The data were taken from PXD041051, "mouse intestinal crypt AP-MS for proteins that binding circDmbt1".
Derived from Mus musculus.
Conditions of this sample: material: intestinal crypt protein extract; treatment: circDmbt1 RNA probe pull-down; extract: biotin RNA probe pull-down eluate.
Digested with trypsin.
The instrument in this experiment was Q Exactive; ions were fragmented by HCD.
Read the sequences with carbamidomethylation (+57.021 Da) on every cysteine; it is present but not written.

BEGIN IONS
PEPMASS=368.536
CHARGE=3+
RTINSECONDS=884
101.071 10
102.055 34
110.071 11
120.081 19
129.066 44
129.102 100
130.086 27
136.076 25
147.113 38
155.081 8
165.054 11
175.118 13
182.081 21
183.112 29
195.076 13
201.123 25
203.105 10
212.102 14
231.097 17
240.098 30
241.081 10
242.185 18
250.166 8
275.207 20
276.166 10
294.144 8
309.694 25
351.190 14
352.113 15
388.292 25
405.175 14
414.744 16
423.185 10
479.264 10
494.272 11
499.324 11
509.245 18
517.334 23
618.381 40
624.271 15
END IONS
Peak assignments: {"y(1) +K": 147.113, "y(2) +K": 275.207, "y(3) +L": 388.292, "y(4) +E": 517.334, "y(5) +T": 618.381, "y(5)++": 309.694, "y(1)-H2O": 129.102, "y(1)-NH3": 130.086, "y(4)-H2O": 499.324, "y(4)-H2O++": 250.166, "y(7)-H2O++": 414.744, "y(8)-NH3++": 479.264, "b(2)-H2O": 240.098, "b(2)-NH3": 241.081, "a(1)": 102.055, "imm(Q)": 101.071}
Ranked matches:
1. EQEVTELKK	0.99
Modified residues: none | Elemental formula: C47H82N12O18 | Matched intensity: 52% | Bonds covered: 5 of 8 | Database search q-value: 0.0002 | Source protein: Myosin-14 (Myh14, Q6URW6) | Order not shown by the fragments: E1-V4